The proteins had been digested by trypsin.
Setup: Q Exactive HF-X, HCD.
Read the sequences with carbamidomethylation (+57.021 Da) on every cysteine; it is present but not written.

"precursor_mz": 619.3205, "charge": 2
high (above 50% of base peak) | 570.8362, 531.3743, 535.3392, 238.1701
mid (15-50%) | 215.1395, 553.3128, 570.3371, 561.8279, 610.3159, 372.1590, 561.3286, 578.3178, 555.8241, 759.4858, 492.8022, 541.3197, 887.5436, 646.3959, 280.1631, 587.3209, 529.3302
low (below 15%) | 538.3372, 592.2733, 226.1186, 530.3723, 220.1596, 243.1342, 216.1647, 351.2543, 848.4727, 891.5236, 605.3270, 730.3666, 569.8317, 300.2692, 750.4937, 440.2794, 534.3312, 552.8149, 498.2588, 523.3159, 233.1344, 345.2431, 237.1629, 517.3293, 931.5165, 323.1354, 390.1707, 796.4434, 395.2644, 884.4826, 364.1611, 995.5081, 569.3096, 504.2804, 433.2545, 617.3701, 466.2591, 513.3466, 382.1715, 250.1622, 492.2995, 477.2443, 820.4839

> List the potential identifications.
ELM(ox)K(+4)T(ph)PSISK(+4), probability 99%

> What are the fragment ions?
ion	m/z
y2 +SK(+4)	238.1701
y3 +I	351.2543
y5 +PS	535.3392
y7 +K(+4)T(ph)	848.4727
y8 +M(ox)	995.5081
y8^2	498.2588
b2 +EL	243.1342
b3 +M(ox)	390.1707
y2-18	220.1596
y5-18	517.3293
y7-98	750.4937
y8-64	931.5165
y8-64^2	466.2591
b3-18	372.1590
b4-18	504.2804
b5-98	605.3270
a2	215.1395
precursor-98^2	570.3371
precursor-64^2	587.3209
precursor-18^2	610.3159